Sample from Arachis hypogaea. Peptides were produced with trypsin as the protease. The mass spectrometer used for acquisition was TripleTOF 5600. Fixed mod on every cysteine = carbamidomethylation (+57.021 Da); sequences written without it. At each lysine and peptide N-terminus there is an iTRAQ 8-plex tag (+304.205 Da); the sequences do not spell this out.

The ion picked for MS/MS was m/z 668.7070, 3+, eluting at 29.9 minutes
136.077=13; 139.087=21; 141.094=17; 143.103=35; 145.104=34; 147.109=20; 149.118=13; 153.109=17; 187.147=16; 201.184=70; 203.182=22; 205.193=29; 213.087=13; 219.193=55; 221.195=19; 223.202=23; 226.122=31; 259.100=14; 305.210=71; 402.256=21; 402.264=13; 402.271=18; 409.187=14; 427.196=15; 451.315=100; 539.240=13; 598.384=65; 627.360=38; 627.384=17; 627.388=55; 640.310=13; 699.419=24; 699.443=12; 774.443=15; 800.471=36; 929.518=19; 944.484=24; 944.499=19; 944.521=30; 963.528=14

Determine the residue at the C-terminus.
Residue: lysine (K).

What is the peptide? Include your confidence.
  PPQFSTIETTFK	confident, 99%

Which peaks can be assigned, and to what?
451.315: y1; 598.384: y2; 699.443: y3; 800.471: y4; 929.518: y5; 402.264: b1; 627.384: b3; 774.443: b4; 944.521: b6-18; 305.210: whole tag

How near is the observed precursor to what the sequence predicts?
The deviation from the calculated m/z of 668.7136 is -9.8 ppm.

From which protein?
Agglutinin (Ahy_B09g099017, A0A444XSM6), residues 93 to 104.